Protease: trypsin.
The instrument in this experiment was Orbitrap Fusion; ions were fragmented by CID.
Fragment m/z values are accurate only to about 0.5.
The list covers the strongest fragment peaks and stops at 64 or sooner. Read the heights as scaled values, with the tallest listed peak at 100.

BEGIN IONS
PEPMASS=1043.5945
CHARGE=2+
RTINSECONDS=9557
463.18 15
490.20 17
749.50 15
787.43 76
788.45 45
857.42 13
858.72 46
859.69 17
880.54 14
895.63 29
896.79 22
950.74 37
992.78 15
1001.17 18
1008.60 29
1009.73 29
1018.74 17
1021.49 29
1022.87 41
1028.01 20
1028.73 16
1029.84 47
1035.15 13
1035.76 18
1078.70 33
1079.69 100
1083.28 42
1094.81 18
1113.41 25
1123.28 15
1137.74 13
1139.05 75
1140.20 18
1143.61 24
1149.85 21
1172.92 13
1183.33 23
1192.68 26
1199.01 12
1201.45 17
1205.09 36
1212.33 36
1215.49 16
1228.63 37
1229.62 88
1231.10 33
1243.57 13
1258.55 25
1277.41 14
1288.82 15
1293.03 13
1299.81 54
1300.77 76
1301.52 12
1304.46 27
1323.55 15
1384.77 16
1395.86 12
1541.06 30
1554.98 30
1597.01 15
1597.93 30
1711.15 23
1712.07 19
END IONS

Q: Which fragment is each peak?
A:
mz,ion
463.18,y2
787.43,y5
858.72,y6
1021.49,y7
1078.70,y8
1395.86,y11
1597.01,y14
490.20,b2
895.63,b7
1008.60,b8
1228.63,b10
1299.81,b11
1711.15,b15
788.45,y5 isotope
859.69,y6 isotope
1712.07,b15 isotope

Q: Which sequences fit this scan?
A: (+229.16)-FLGSGGFIGYAPNLSK(+229.16)
Est. probability: 99%
Other contenders: none found